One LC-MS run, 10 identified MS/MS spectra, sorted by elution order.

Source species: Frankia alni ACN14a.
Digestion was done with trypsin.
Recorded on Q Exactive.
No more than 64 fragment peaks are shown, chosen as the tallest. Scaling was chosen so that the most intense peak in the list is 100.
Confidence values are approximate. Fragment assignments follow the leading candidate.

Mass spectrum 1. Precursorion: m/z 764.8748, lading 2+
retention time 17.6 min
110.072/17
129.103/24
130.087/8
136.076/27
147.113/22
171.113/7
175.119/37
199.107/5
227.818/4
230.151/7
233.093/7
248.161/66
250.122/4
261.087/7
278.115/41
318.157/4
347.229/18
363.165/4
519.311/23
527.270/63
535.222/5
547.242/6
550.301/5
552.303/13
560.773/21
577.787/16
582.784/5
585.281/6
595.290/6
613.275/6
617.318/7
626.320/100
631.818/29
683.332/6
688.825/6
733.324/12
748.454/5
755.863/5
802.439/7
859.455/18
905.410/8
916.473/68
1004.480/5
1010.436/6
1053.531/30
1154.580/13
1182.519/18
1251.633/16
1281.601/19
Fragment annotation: 626.32: y13^2 | 916.47: y10 | 248.16: y2 | 527.27: y11^2 | 278.12: b2 | 1053.53: y11 | 136.08: Y immonium | 129.10: y1-H2O | 519.31: y5 | 147.11: y1 | 1281.60: b13 | 1182.52: b12 | 347.23: y3 | 859.46: y9 | 110.07: H immonium | 1251.63: y13 | 577.79: y12^2 | 1154.58: y12 | 130.09: y1-NH3 | 230.15: y2-H2O | 261.09: b2-NH3 | 617.32: y6-NH3 | 802.44: y8 | 171.11: internal AV | 1010.44: b10 | 613.28: b5 | 547.24: b11-H2O^2 | 585.28: a5 | 755.86: precursor-H2O^2 | 199.11: internal PT | 250.12: a2
Sequence: YNPTHGGPADTAVTK
Match confidence: 99%
Monoisotopic mass: 1527.7318 Da
Protein match: Phosphoglucomutase (pgm, Q0RPE8)

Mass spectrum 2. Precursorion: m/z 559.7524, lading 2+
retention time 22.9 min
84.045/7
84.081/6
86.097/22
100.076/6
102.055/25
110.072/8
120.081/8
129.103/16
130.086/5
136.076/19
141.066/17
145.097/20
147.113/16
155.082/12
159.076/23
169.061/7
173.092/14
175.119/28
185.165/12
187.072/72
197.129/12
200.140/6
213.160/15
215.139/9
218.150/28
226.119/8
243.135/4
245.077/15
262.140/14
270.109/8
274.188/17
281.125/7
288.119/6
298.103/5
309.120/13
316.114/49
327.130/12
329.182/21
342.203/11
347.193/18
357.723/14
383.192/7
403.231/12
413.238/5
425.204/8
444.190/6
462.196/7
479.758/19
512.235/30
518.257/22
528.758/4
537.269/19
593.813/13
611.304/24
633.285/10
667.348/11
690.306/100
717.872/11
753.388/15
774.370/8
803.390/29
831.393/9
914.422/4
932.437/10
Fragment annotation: 690.31: y6 | 187.07: b2 | 316.11: b3 | 803.39: y7 | 175.12: y1 | 102.06: E immonium | 159.08: a2 | 86.10: L/I immonium | 518.26: y4 | 274.19: y2 | 245.08: internal DE | 403.23: y3 | 932.44: y8 | 633.29: y5 | 215.14: internal EI-CO | 84.05: E-H2O immonium | 169.06: b2-H2O | 288.12: a3 | 298.10: b3-H2O | 914.42: y8-H2O | 243.14: internal EI
Sequence: ADEIGDDEVR
Match confidence: 99%
Monoisotopic mass: 1117.4887 Da
Protein match: DNA glycosylase, G/U mismatch-specific (mug, Q0RRS7)
Probable second peptide in the scan: EGTGYVSYDK (2+), giving 147.11: y1 | 262.14: y2 | 425.20: y3 | 512.24: y4 | 611.30: y5 | 774.37: y6 | 831.39: y7

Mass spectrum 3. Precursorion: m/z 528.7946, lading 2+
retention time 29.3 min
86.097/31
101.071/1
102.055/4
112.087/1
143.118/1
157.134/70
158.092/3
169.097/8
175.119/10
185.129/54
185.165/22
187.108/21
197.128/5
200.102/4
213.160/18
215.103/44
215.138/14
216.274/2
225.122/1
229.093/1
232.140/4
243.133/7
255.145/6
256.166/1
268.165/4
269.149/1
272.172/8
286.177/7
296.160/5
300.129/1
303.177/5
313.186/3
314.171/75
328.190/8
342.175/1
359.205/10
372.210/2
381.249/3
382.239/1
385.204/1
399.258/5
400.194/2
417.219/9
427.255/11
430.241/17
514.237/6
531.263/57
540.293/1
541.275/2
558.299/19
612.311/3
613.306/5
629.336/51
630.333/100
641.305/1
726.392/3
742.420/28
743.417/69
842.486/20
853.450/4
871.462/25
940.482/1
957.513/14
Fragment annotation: 630.33: y6 | 314.17: b3 | 743.42: y7 | 531.26: y5 | 215.10: b2 | 86.10: L/I immonium | 185.17: internal VL-CO | 187.11: a2 | 842.49: y8 | 213.16: internal VL | 957.51: y9 | 427.26: b4 | 175.12: y1 | 417.22: y4 | 286.18: a3 | 514.24: y5-NH3 | 399.26: a4 | 303.18: y3 | 296.16: b3-H2O | 613.31: y6-NH3 | 232.14: y2 | 726.39: y7-NH3 | 158.09: y1-NH3 | 372.21: y7^2 | 400.19: y4-NH3 | 112.09: R-NH3 immonium | 940.48: y9-NH3 | 300.13: internal NNA | 229.09: internal NN
Sequence: VDVLVNNAGR
Match confidence: 99%
Monoisotopic mass: 1055.5724 Da

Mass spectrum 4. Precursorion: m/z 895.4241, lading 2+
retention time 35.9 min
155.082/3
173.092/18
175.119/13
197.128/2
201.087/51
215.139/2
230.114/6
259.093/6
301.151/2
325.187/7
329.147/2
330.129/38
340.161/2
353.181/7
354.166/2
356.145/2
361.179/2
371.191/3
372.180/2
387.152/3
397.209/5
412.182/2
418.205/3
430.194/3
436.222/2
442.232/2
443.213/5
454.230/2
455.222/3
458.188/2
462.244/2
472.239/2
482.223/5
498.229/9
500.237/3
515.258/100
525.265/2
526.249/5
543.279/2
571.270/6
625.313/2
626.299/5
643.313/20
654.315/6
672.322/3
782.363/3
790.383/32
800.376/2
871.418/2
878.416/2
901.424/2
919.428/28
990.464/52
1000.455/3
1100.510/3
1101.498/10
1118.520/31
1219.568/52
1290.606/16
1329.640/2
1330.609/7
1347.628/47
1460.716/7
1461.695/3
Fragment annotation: 515.26: y5 | 1219.57: y11 | 990.46: y9 | 201.09: b2 | 1347.63: y13 | 330.13: b3 | 790.38: y7 | 1118.52: y10 | 919.43: y8 | 643.31: y6 | 173.09: a2 | 1290.61: y12 | 175.12: y1 | 1101.50: y10-NH3 | 498.23: y5-NH3 | 1460.72: y14 | 1330.61: y13-NH3 | 230.11: internal TQ | 571.27: b6 | 259.09: internal EE | 654.32: b7-H2O | 443.21: b4 | 482.22: b5-H2O | 672.32: b7 | 155.08: internal PG | 418.21: y4 | 782.36: b8-H2O | 500.24: b5 | 1100.51: y10-H2O | 430.19: internal TQAE | 1000.46: b10 | 371.19: internal ELGA | 625.31: y6-H2O | 901.42: y8-H2O | 543.28: a6 | 871.42: b9 | 800.38: b8 | 329.15: internal QAE | 472.24: a5 | 301.15: internal ATQ | 361.18: y3 | 340.16: internal QPGG
Sequence: AEELGATQAEFQPGGER
Match confidence: 99%
Monoisotopic mass: 1788.8279 Da
Protein match: VOC domain-containing protein (FRAAL0674, Q0RSV6)

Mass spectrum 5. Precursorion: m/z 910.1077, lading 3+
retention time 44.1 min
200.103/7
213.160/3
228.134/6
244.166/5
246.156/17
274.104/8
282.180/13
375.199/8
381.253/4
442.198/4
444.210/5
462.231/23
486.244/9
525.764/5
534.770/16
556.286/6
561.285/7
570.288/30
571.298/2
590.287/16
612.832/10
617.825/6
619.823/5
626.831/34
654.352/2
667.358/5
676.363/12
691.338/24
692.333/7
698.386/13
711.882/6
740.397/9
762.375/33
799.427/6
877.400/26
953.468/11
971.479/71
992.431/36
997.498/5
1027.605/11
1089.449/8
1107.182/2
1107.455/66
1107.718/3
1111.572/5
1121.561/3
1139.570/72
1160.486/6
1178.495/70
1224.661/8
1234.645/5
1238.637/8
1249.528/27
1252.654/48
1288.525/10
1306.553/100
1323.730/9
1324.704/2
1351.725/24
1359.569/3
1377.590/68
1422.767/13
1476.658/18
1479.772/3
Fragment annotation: 1306.55: y13 | 1139.57: b11 | 971.48: b9 | 1178.50: y11 | 1377.59: y14 | 1107.46: y10 | 1252.65: b12 | 992.43: y9 | 626.83: b12^2 | 762.38: y7 | 570.29: b11^2 | 1249.53: y12 | 877.40: y8 | 1351.73: b13 | 691.34: y6 | 462.23: y4 | 1476.66: y15 | 246.16: y2 | 590.29: y5 | 534.77: b10^2 | 698.39: b6 | 1422.77: b14 | 282.18: internal PAL | 676.36: b13^2 | 953.47: b9-H2O | 740.40: b15^2 | 486.24: b9^2 | 1323.73: a13 | 375.20: y3 | 1224.66: a12 | 274.10: internal TGD | 1089.45: y10-H2O | 200.10: internal AGA | 561.29: b11-H2O^2 | 711.88: b14^2 | 617.83: b12-H2O^2 | 1160.49: y11-H2O | 799.43: b7 | 228.13: internal VAG | 1234.65: b12-H2O | 667.36: b13-H2O^2 | 1111.57: a11 | 525.76: b10-H2O^2 | 381.25: internal PALV | 1479.77: b15 | 213.16: internal LV | 1121.56: b11-H2O | 1359.57: y14-H2O
Sequence: ERELGITGDPALVAGAADDDATQSERA
Match confidence: 99%
Monoisotopic mass: 2727.2947 Da
Protein match: Large ribosomal subunit protein uL29 (rpmC, Q0RRR3)

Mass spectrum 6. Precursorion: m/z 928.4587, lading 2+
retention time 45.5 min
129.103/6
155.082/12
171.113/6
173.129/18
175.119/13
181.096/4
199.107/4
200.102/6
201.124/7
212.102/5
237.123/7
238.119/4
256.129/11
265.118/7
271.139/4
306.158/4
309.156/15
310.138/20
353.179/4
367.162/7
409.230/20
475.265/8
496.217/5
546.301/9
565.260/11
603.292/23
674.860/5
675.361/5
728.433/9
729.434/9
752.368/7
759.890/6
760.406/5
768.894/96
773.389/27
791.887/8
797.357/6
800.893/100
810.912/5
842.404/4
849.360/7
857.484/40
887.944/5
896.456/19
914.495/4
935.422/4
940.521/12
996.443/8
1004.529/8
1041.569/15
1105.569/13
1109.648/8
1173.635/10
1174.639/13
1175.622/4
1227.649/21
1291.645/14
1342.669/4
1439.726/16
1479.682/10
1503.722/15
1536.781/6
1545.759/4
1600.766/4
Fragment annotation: 800.89: y15^2 | 768.89: y15-CH4SO^2 | 857.48: y9 | 1227.65: y12-CH4SO | 310.14: internal PPD | 896.46: precursor-CH4SO^2 | 1439.73: y14-CH4SO | 1503.72: y14 | 1041.57: y11-CH4SO | 1291.65: y12 | 1105.57: y11 | 175.12: y1 | 940.52: y10-CH4SO | 155.08: b2 | 256.13: b3 | 565.26: b6 | 546.30: y6 | 475.27: y5 | 791.89: y15-H2O^2 | 1004.53: y10 | 752.37: y14^2 | 1536.78: y15-CH4SO | 496.22: internal PPDW | 1600.77: y15 | 842.40: y16-H2O^2 | 935.42: b9-CH4SO | 353.18: b4 | 1342.67: y13-CH4SO | 238.12: b3-H2O
Sequence: PGTPPDWTM(ox)PTLAGGSVR
Match confidence: 99%
Monoisotopic mass: 1854.8934 Da
Protein match: Acetyltransferase (FRAAL4370, Q0RHL4)

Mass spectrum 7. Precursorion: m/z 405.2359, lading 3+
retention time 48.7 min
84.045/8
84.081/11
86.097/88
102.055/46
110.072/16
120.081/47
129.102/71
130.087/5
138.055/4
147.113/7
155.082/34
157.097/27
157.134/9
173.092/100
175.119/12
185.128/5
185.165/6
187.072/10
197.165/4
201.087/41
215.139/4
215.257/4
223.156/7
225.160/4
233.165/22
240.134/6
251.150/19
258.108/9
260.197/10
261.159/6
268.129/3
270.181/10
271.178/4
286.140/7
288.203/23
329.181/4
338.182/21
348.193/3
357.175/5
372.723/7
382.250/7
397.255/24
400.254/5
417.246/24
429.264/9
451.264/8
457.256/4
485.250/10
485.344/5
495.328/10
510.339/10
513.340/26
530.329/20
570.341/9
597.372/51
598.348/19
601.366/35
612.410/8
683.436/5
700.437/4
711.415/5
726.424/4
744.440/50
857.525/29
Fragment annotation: 173.09: a2 | 86.10: L/I immonium | 129.10: y1-H2O | 597.37: y5 | 744.44: y6 | 120.08: F immonium | 102.06: E immonium | 201.09: b2 | 857.53: y7 | 157.10: internal GV | 397.26: y3 | 233.17: internal LF-CO | 338.18: internal SLH | 251.15: internal LH | 110.07: H immonium | 84.08: K-NH3 immonium | 187.07: internal EG | 510.34: y4 | 260.20: y2 | 270.18: internal GVL | 485.25: internal FSLH | 258.11: b3 | 429.26: y7^2 | 84.05: E-H2O immonium | 451.26: internal SLHL | 223.16: internal LH-CO | 147.11: y1 | 372.72: y6^2 | 286.14: internal EGV | 261.16: internal LF | 130.09: y1-NH3 | 357.18: b4 | 726.42: y6-H2O | 329.18: a4 | 268.13: internal EGV-H2O | 348.19: internal LFS
Sequence: AEGVLFSLHLK
Match confidence: 99%
Monoisotopic mass: 1212.6867 Da
Protein match: Isocitrate dehydrogenase [NADP] (icd, Q0RKL6)
Probable second peptide in the scan: KGLTLVALELR (3+), giving 175.12: y1 | 288.20: y2 | 400.25: b4 | 417.25: y3 | 513.34: b5 | 530.33: y4 | 601.37: y5 | 612.41: b6 | 700.44: y6

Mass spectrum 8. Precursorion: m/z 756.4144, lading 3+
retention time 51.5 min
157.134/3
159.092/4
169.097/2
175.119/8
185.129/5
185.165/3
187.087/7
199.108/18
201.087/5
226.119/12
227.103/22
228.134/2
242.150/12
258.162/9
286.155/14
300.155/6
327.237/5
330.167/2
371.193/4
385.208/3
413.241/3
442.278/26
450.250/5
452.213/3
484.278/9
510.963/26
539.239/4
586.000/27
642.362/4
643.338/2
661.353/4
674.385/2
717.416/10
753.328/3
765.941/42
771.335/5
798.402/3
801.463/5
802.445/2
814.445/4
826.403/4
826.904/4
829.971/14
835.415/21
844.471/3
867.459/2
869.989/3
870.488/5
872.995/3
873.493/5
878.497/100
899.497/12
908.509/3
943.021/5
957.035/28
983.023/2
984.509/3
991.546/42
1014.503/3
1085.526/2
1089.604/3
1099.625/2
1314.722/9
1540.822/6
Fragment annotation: 878.50: y18^2 | 991.55: y20^2 | 765.94: y15^2 | 442.28: y4 | 227.10: internal PE | 199.11: internal PE-CO | 829.97: y17^2 | 286.16: b2 | 226.12: internal PGA | 717.42: y14^2 | 258.16: a2 | 175.12: y1 | 801.46: y16^2 | 943.02: y19^2 | 870.49: y18-NH3^2+i | 159.09: W immonium | 869.99: y18-NH3^2 | 452.21: internal PEPGA | 169.10: internal AP | 983.02: y20-NH3^2
Sequence: VWPEPGAPPSLLRPVGGDAPVR
Match confidence: 90%
Monoisotopic mass: 2266.2222 Da
Protein match: Uncharacterized protein (FRAAL4361, Q0RHM3)
Probable second peptide in the scan: AEVIAIPPGTADMTPQVQTAQK (3+), giving 201.09: b2 | 300.16: b3 | 413.24: b4 | 484.28: b5 | 674.39: y6 | 802.45: y7 | 899.50: y8

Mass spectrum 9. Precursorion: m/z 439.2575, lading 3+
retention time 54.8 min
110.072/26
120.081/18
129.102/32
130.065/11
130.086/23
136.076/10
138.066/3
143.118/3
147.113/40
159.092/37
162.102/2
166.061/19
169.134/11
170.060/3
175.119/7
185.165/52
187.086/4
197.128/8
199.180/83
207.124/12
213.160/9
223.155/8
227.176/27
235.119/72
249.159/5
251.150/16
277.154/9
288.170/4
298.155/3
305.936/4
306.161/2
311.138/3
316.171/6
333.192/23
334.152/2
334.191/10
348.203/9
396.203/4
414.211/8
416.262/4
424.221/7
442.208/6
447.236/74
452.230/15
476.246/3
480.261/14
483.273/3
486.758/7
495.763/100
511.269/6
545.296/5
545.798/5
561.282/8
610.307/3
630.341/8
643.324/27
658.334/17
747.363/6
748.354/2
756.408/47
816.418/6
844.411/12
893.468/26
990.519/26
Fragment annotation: 495.76: y7^2 | 199.18: a2 | 447.24: y6^2 | 235.12: internal PH | 185.17: internal LV-CO | 756.41: y5 | 147.11: y1 | 159.09: W immonium | 129.10: y1-H2O | 643.32: y4 | 227.18: b2 | 110.07: H immonium | 893.47: y6 | 990.52: y7 | 333.19: y2 | 130.09: y1-NH3 | 120.08: F immonium | 658.33: internal PHLYF | 251.15: internal HL | 480.26: y3 | 207.12: internal PH-CO | 844.41: internal PHLYFW | 169.13: internal VP-CO | 136.08: Y immonium | 213.16: internal LV | 348.20: internal PHL | 277.15: internal LY | 414.21: internal HLY | 561.28: internal HLYF | 223.16: internal HL-CO | 197.13: internal VP | 424.22: internal LYF | 511.27: internal PHLY | 249.16: internal LY-CO | 545.80: y8^2+i | 545.30: y8^2 | 610.31: internal LYFW | 311.14: internal YF | 306.16: internal FW-CO | 334.15: internal FW
Sequence: LLVPHLYFWK
Match confidence: 99%
Monoisotopic mass: 1314.7489 Da
Protein match: Oxidoreductase molybdopterin-binding domain-containing protein (FRAAL4914, Q0RG34)

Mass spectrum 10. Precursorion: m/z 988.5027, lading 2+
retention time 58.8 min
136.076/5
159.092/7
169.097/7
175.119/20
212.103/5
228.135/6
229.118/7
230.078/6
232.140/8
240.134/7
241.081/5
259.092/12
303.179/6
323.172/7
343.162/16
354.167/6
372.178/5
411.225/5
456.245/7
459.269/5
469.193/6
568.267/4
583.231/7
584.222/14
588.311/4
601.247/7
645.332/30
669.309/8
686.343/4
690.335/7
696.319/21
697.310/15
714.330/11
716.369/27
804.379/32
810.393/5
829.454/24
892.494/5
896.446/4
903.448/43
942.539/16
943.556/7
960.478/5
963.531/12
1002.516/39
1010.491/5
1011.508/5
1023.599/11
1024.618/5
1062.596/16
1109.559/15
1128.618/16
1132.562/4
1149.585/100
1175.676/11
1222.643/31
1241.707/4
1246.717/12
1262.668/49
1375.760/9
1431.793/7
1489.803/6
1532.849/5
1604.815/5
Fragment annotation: 1149.59: y9 | 1262.67: y10 | 903.45: y7 | 1002.52: y8 | 804.38: y6 | 696.32: b6-H2O | 175.12: y1 | 343.16: internal LDN | 697.31: b6-NH3 | 584.22: b5-NH3 | 259.09: b2 | 714.33: b6 | 1375.76: y11 | 690.34: y5 | 456.25: internal LDNL | 583.23: b5-H2O | 229.12: internal LD | 601.25: b5 | 469.19: b4-H2O | 230.08: internal DN | 228.14: internal NL | 354.17: b3-H2O | 1489.80: y12 | 303.18: y2 | 810.39: b7-NH3 | 372.18: b3 | 1604.82: y13 | 241.08: b2-H2O | 1132.56: y9-NH3
Sequence: EELDNLIFVVNC(cam)NLQR
Match confidence: 99%
Monoisotopic mass: 1974.9833 Da
Protein match: Pyruvate dehydrogenase E1 component (aceE, Q0RFQ0)